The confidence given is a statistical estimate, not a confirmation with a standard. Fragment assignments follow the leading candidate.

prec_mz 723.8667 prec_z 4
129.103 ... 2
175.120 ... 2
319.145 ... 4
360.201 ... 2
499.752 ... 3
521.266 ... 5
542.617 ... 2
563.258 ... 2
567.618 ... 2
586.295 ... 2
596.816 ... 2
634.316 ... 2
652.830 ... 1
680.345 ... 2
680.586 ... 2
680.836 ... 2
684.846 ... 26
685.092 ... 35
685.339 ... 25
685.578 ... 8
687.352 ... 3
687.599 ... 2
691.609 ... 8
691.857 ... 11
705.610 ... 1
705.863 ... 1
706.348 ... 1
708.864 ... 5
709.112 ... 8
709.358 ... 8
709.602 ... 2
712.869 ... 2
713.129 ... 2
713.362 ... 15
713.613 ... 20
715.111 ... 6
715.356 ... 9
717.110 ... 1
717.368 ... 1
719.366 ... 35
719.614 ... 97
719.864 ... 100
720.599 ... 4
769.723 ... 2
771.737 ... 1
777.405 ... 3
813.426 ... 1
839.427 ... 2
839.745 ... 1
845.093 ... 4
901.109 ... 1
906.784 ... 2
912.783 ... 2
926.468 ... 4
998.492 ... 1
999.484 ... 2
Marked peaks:
m/z 175.120: y1 +R
m/z 360.201: y3 +GQ
m/z 586.295: y5 +PE
m/z 596.816: y12(2+)
m/z 813.426: y16(2+)
m/z 542.617: y16(3+)
m/z 926.468: y18(2+) +PE
m/z 777.405: y23(3+)
m/z 691.609: y27(4+)
m/z 563.258: b5
m/z 521.266: b10(2+)
m/z 634.316: b12(2+) +PE
m/z 567.618: b16(3+)
m/z 685.339: b21(3+)
m/z 769.723: b23(3+) +PR
m/z 845.093: b25(3+) +PE
m/z 906.784: b27(3+) +GQ
m/z 719.366: precursor-H2O(4+)
m/z 719.614: precursor-NH3(4+)
m/z 691.857: y27(4+) M+1
m/z 719.864: precursor-NH3(4+) M+1
Proposed peptide: EGGYRPGAPRPEGGYRPAGGAPRPEGQR, probability 90%
PTMs: none
Chemical formula: C123H190N44O38
Backbone bonds with an ion: 9 of 27
Source protein: Translation initiation factor IF-2 (infB, Q72ER1)
Species: Nitratidesulfovibrio vulgaris
Neutral mass: 2891.438 Da
Stretches of unproven order: G2-R5, P6-R10, P11-E12, G13-R16, P17-A21, P22-R23, P24-E25, G26-Q27

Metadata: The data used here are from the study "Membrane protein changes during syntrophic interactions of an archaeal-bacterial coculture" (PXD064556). Species listed for the study: Nitratidesulfovibrio vulgaris str. Hildenborough and Methanococcus maripaludis S2. Sample details: material: whole cells; medium: CCMA medium, anaerobic, 37 °C; time: stationary phase. Protease used: trypsin. Fragmentation: HCD; instrument: Orbitrap Exploris 480.